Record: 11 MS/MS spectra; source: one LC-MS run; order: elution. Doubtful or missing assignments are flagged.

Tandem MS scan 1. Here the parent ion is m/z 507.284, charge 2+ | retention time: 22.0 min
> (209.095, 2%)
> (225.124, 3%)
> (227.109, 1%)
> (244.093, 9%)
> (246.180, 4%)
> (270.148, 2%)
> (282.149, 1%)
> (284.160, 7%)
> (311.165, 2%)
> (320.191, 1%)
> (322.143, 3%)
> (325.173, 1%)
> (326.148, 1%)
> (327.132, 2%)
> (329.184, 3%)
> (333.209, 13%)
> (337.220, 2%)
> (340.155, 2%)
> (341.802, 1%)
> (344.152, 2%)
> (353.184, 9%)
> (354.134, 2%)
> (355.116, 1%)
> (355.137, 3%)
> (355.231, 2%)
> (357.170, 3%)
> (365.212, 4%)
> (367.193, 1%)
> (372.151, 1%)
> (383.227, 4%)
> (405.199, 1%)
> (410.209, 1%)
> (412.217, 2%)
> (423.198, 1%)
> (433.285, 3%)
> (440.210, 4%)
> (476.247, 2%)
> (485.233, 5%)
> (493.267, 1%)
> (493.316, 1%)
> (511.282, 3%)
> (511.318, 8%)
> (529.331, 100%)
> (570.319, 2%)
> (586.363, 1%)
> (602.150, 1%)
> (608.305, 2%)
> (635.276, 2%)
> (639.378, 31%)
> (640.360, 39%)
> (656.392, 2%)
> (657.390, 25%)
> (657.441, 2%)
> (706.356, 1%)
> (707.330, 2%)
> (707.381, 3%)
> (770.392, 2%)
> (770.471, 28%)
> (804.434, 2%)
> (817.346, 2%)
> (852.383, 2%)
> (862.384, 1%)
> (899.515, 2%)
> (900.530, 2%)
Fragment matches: 246.180 -> y2 +VK, 333.209 -> y3 +S, 529.331 -> y5 +PV, 657.390 -> y6 +Q, 770.471 -> y7 +I, 899.515 -> y8 +E, 244.093 -> b3 +GGE, 357.170 -> b4 +I, 485.233 -> b5 +Q, 511.318 -> y5-H2O, 639.378 -> y6-H2O, 640.360 -> y6-NH3, 320.191 -> y6-H2O²⁺, 284.160 -> int PVS, 383.227 -> int PVSV, 412.217 -> int QPVS
Sequence: GGEIQPVSVK
P(correct): 99%
Mods: none; Residues whose order the peaks leave open: P6-V7, V9-K10

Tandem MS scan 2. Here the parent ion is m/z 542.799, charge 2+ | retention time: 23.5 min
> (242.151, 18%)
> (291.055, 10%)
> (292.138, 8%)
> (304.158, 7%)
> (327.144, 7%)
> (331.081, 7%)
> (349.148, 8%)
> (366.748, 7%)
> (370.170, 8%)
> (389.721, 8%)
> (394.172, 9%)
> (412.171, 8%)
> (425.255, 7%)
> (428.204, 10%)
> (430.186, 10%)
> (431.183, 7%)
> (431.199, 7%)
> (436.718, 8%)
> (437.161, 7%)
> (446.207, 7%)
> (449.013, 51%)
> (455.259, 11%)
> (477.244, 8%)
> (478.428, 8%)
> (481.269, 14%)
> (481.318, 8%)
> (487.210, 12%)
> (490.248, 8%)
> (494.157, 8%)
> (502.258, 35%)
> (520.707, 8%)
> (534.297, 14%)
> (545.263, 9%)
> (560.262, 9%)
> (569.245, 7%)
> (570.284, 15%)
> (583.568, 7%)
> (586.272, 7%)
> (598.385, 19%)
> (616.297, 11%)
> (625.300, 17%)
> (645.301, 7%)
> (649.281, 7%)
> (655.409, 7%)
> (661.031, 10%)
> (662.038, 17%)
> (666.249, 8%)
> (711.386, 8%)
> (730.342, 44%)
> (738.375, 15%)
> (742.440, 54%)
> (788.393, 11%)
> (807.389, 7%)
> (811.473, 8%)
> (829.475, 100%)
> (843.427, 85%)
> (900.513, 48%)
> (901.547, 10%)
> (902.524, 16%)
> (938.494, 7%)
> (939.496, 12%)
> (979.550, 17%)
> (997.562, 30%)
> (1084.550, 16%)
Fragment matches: 598.385 -> y5, 655.409 -> y6 +G, 742.440 -> y7 +S, 829.475 -> y8 +S, 900.513 -> y9 +A, 997.562 -> y10 +P, 430.186 -> b5, 487.210 -> b6 +G, 938.494 -> b10, 811.473 -> y8-H2O, 979.550 -> y10-H2O, 807.389 -> b9-H2O, 534.297 -> parent-NH3²⁺, 370.170 -> int SGPQ
Sequence: SPASSGPQILK
P(correct): 99%
Mods: none; Residues whose order the peaks leave open: P7-L10

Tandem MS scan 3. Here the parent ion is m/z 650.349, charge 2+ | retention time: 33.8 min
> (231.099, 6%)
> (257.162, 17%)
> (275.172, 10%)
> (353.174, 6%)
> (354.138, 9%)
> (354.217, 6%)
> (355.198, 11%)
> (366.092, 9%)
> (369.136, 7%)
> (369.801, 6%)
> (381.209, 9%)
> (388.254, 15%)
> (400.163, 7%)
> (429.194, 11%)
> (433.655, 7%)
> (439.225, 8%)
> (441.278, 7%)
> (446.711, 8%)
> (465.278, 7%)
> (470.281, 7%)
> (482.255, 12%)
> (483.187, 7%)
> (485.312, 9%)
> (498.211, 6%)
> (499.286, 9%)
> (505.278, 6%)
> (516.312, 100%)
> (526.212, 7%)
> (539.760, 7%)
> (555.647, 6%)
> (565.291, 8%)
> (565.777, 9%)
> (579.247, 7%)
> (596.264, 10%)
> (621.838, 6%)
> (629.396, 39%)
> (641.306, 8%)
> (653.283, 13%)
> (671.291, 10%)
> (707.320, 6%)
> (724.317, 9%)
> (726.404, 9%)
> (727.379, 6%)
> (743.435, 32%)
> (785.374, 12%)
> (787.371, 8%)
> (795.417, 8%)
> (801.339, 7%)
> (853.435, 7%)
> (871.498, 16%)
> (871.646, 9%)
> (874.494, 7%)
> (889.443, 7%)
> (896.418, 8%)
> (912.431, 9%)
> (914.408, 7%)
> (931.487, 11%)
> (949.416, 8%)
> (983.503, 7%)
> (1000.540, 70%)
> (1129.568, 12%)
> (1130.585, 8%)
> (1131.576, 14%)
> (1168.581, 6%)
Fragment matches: 275.172 -> y2 +QK, 388.254 -> y3 +L, 516.312 -> y4 +Q, 629.396 -> y5 +L, 743.435 -> y6 +N, 871.498 -> y7 +Q, 1000.540 -> y8 +E, 1129.568 -> y9 +E, 565.291 -> y9²⁺, 621.838 -> y10²⁺ +L, 429.194 -> b4, 671.291 -> b6 +QN, 912.431 -> b8 +LQ, 257.162 -> y2-H2O, 499.286 -> y4-NH3, 726.404 -> y6-NH3, 983.503 -> y8-NH3, 653.283 -> b6-H2O
Sequence: GLEEQNLQLQK
P(correct): 99%
Mods: none; Residues whose order the peaks leave open: Q10-K11

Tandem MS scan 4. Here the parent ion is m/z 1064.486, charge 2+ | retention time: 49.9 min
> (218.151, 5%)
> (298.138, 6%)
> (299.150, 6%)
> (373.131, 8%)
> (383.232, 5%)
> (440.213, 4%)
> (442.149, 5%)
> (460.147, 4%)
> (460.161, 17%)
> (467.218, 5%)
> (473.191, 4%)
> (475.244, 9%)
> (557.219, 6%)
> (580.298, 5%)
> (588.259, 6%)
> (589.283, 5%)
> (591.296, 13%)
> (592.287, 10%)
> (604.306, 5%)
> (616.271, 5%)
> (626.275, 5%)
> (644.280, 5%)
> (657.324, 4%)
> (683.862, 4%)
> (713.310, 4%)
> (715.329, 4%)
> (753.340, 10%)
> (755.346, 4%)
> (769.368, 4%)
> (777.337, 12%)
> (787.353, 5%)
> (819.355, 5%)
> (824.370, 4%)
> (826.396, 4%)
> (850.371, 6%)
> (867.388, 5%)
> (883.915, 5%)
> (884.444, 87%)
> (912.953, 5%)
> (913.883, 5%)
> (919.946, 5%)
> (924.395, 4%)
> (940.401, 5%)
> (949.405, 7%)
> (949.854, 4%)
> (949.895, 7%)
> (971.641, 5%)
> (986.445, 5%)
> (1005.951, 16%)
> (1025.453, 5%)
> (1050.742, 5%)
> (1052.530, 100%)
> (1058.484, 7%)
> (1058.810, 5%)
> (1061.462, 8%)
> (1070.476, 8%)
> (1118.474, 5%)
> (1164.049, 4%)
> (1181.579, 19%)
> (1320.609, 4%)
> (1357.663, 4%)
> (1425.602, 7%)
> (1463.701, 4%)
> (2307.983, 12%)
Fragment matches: 1061.462 -> y13, 1118.474 -> y14 +G, 588.259 -> y15²⁺ +G, 1181.579 -> b14, 986.445 -> y12-H2O
Sequence: [+42.0106]-MAGAPRGRGGGGGGGGAGESGGAER
P(correct): 60%
Could also be: anything else - 40%

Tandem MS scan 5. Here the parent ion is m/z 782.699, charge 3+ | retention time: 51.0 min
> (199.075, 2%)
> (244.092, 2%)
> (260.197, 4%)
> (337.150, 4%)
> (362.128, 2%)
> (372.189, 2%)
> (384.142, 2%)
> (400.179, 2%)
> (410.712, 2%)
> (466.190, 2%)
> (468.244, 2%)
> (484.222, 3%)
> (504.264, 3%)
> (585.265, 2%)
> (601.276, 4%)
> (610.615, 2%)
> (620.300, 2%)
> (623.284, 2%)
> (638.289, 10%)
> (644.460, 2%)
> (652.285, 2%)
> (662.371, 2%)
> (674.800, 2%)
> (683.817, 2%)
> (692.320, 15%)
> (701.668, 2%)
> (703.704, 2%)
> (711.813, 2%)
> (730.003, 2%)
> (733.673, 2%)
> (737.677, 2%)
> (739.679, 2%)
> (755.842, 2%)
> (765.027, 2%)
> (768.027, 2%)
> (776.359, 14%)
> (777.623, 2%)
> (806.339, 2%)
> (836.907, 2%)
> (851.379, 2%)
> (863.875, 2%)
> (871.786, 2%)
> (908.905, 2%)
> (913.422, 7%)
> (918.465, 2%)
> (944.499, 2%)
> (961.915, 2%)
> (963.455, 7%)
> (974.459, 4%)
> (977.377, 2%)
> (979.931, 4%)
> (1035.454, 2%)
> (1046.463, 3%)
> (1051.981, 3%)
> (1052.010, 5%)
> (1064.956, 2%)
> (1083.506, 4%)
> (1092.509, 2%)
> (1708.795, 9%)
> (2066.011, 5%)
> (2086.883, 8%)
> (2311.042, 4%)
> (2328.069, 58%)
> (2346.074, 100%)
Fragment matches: 260.197 -> y2 +IK, 504.264 -> y4 +DE, 1083.506 -> y9, 692.320 -> y11²⁺ +YH, 1708.795 -> y14 +PID, 1052.010 -> y18²⁺, 701.668 -> y18³⁺, 739.679 -> y19³⁺ +N, 244.092 -> b2 +EN, 400.179 -> b4 +GV, 638.289 -> b6 +TH, 963.455 -> b9 +PID, 2086.883 -> b18, 683.817 -> y11-NH3²⁺, 623.284 -> b11-H2O²⁺, 863.875 -> b15-NH3²⁺, 1035.454 -> b18-NH3²⁺, 372.189 -> a4, 2346.074 -> parent
Sequence: ENGVTHPIDYHTTDYVDEIK
P(correct): 90%
Mods: none; Residues whose order the peaks leave open: G3-V4, T5-H6, P7-D9, Y10-H11, T12-V16, D17-E18, I19-K20

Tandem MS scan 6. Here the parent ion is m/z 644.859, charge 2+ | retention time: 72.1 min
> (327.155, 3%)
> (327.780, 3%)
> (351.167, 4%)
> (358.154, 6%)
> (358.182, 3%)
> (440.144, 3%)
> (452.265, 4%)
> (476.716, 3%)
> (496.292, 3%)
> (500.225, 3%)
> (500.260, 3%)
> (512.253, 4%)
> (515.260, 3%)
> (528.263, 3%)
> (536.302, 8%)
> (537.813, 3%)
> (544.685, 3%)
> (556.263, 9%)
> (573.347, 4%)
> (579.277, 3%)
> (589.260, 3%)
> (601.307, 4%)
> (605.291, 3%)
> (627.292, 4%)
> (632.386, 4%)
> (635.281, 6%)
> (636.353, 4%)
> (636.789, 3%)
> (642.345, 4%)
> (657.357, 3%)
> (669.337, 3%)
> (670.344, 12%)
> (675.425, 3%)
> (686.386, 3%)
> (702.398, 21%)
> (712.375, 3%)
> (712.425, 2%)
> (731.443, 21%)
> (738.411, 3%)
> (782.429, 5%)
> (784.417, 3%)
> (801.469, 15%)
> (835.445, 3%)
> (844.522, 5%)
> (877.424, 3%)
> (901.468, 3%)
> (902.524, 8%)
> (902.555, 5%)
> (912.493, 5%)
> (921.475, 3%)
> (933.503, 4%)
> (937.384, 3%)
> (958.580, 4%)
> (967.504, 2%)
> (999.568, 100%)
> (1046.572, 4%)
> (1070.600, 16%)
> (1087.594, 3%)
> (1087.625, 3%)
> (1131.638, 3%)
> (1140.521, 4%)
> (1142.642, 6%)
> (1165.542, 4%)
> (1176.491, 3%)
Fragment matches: 702.398 -> y6, 801.469 -> y7 +V, 902.524 -> y8 +T, 999.568 -> y9 +P, 1070.600 -> y10 +A, 636.353 -> parent-NH3²⁺, 556.263 -> int PTVEE
Sequence: FAAPTVEEILAK
P(correct): 90%
Mods: none; Residues whose order the peaks leave open: F1-A2, E7-K12

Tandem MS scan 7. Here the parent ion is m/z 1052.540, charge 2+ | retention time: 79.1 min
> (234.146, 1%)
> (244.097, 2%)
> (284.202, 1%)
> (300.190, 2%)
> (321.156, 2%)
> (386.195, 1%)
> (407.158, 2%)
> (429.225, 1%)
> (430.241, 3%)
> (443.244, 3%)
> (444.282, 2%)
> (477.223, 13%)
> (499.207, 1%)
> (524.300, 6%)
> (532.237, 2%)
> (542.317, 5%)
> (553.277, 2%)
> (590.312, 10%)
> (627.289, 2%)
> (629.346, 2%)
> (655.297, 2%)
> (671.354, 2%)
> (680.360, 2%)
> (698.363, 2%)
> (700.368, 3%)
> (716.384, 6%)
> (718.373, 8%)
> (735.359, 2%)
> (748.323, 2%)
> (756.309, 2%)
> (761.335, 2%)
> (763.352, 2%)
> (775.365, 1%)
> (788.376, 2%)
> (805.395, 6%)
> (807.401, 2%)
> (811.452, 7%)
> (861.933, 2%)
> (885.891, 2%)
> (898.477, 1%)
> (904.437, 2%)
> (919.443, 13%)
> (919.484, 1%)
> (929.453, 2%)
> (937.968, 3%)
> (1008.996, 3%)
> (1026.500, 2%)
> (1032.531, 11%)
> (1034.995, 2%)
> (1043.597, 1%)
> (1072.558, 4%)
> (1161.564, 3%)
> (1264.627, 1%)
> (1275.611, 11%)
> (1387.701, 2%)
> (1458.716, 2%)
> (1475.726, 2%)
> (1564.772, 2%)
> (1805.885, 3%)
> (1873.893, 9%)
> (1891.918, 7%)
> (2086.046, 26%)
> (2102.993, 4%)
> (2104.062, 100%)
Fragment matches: 234.146 -> y2 +SK, 477.223 -> y4 +NE, 590.312 -> y5 +L, 718.373 -> y6 +Q, 805.395 -> y7 +S, 919.443 -> y8 +N, 1032.531 -> y9 +L, 1161.564 -> y10 +E, 1275.611 -> y11 +N, 1475.726 -> y13 +SI, 1891.918 -> y17, 300.190 -> b3 +VLS, 542.317 -> b5 +LE, 629.346 -> b6 +S, 716.384 -> b7 +S, 1072.558 -> b10 +INE, 700.368 -> y6-H2O, 788.376 -> y7-NH3, 1458.716 -> y13-NH3, 1873.893 -> y17-H2O, 524.300 -> b5-H2O, 698.363 -> b7-H2O, 811.452 -> b8-H2O, 2104.062 -> parent
Sequence: VLSLESSINELNSQLNESK
P(correct): 99%
Mods: none; Residues whose order the peaks leave open: V1-L2, L4-E5, N16-E17, S18-K19

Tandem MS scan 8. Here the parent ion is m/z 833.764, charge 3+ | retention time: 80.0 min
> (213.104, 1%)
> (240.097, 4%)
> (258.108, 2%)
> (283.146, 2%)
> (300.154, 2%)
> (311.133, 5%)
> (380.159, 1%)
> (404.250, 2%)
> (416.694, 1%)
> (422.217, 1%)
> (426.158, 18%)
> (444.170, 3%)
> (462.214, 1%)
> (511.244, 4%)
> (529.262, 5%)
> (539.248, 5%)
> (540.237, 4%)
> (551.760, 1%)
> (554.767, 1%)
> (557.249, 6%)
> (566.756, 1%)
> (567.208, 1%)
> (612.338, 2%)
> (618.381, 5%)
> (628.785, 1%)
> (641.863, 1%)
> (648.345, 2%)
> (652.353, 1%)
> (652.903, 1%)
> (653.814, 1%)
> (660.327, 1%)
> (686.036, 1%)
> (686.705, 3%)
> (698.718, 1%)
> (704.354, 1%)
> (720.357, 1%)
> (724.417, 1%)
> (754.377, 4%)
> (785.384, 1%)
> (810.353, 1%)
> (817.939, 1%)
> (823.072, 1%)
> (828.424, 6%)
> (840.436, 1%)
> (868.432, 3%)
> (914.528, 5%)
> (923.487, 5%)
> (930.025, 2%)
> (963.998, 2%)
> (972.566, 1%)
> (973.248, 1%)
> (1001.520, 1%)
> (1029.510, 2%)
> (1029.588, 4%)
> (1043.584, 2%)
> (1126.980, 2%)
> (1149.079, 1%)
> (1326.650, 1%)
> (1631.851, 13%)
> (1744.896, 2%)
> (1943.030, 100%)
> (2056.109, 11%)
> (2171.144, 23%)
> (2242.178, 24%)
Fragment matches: 404.250 -> y4, 618.381 -> y6 +LT, 914.528 -> y9 +PAQ, 1631.851 -> y15, 923.487 -> y17²⁺ +TL, 1943.030 -> y18 +P, 2056.109 -> y19 +L, 2171.144 -> y20 +D, 2242.178 -> y21 +A, 258.108 -> b2 +EQ, 444.170 -> b4 +AD, 557.249 -> b5 +L, 868.432 -> b8 +PTL, 240.097 -> b2-H2O, 311.133 -> b3-H2O, 426.158 -> b4-H2O, 539.248 -> b5-H2O, 720.357 -> b13-H2O²⁺, 529.262 -> a5, 300.154 -> int ADL
Sequence: EQADLPTLGFTHFQPAQLTTVGK
P(correct): 90%
Mods: none; Residues whose order the peaks leave open: E1-Q2, T7-L8, G9-Q14, P15-Q17, L18-T19, T20-K23

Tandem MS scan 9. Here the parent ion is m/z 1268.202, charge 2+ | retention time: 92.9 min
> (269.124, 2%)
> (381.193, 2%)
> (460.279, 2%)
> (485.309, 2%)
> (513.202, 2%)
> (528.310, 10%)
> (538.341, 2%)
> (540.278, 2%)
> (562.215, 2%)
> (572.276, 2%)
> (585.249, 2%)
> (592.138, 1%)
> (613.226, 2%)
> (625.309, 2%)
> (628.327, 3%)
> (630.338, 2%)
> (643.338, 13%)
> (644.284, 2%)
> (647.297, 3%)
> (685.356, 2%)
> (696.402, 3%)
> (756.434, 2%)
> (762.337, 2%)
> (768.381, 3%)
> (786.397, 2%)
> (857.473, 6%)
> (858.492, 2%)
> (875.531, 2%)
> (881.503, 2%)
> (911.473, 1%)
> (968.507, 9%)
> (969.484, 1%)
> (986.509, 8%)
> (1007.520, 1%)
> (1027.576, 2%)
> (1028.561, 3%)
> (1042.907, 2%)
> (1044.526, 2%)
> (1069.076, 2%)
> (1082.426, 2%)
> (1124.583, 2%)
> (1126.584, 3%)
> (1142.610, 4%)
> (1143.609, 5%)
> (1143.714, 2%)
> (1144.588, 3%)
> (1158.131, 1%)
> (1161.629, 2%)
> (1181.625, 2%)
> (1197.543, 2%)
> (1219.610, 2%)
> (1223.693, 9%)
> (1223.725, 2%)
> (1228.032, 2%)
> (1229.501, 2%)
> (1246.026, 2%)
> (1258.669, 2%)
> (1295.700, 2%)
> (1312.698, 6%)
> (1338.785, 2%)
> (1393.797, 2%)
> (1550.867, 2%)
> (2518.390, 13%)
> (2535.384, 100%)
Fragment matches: 528.310 -> y5, 643.338 -> y6 +D, 756.434 -> y7 +I, 857.473 -> y8 +T, 1027.576 -> y10 +GI, 1223.693 -> y12 +PV, 1393.797 -> y14 +GL, 1069.076 -> y22²⁺, 628.327 -> b6, 685.356 -> b7 +G, 786.397 -> b8 +T, 986.509 -> b10 +SL, 1142.610 -> b12 +GV, 1312.698 -> b14 +GL, 768.381 -> b8-H2O, 968.507 -> b10-H2O, 969.484 -> b10-NH3, 1124.583 -> b12-H2O, 1181.625 -> b13-H2O, 2535.384 -> parent, 1143.609 -> b12+i
Sequence: TLIANDGTSLGVGLPVGITIDPINGK
P(correct): 90%
Mods: none; Residues whose order the peaks leave open: T1-A4, N5-D6, S9-L10, G11-V12, G13-L14, P15-V16, G17-I18, P22-K26

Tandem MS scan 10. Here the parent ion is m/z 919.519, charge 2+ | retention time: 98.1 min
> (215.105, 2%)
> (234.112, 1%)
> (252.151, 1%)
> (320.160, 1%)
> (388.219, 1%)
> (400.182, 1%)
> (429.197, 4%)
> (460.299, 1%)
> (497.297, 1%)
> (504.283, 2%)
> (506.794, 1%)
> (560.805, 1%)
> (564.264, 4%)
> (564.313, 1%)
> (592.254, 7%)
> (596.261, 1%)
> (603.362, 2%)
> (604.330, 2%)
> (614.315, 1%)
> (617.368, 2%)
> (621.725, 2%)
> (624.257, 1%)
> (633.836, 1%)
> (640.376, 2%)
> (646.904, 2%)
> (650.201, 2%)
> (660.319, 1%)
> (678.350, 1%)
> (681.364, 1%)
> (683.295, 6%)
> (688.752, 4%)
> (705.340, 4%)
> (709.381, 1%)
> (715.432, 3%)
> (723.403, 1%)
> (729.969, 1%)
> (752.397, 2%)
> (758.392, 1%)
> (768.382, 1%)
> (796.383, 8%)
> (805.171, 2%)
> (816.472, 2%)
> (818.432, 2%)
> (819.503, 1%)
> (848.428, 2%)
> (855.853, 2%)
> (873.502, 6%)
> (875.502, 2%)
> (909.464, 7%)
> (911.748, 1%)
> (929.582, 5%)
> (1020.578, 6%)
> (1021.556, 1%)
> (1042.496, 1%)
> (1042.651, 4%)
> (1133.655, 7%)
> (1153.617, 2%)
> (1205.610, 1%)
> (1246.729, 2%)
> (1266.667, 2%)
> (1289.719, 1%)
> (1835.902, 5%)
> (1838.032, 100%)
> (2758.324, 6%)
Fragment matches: 929.582 -> y8, 1042.651 -> y9 +L, 646.904 -> y11²⁺ +HL, 683.295 -> b6, 796.383 -> b7 +L, 909.464 -> b8 +L, 1266.667 -> b11 +PLF, 633.836 -> b11²⁺, 768.382 -> a7, 1838.032 -> parent
Sequence: DSTIEHLLPLFLAQLK
P(correct): 90%
Mods: none; Residues whose order the peaks leave open: D1-E5, P9-F11, L12-K16

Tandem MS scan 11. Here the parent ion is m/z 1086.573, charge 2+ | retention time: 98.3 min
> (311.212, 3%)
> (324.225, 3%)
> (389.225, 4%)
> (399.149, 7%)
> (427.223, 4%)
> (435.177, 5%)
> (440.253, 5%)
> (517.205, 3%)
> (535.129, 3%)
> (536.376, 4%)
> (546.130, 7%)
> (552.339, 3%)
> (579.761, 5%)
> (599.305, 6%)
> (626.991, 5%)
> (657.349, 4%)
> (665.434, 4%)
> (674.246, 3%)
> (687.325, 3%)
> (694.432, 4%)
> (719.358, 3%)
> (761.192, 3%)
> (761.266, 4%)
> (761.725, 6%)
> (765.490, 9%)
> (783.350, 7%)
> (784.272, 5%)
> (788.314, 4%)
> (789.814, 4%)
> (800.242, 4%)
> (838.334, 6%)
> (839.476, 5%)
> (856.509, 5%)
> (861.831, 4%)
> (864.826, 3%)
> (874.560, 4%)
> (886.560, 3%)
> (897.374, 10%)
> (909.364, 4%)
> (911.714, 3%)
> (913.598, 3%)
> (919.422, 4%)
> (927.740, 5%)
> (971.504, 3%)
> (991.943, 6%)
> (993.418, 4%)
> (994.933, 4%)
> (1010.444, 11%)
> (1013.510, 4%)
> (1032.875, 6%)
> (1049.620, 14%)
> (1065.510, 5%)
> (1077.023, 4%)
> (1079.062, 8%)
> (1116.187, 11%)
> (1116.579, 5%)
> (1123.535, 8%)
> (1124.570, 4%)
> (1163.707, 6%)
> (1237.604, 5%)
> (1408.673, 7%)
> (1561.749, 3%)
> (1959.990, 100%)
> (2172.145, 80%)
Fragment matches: 897.374 -> y8, 1010.444 -> y9 +I, 1123.535 -> y10 +I, 1408.673 -> y13 +GDI, 1959.990 -> y18, 536.376 -> b5, 1049.620 -> b10, 993.418 -> y9-NH3, 971.504 -> y18-H2O²⁺, 2172.145 -> parent, 324.225 -> int PLL, 552.339 -> int PLLDI
Sequence: LVPLLDIGDIIIDGGNSEYR
P(correct): 90%
Mods: none; Residues whose order the peaks leave open: L1-V2, P3-L5, D6-I7, G8-I10, D13-R20

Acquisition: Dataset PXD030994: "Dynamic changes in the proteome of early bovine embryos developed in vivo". Sample source (organism): Bos taurus. The sample: strain: Holstein (donor dams); material: pooled embryos; setting: developed in vivo; time: blastocyst. Proteolytic enzyme: trypsin. These spectra were measured on timsTOF Pro.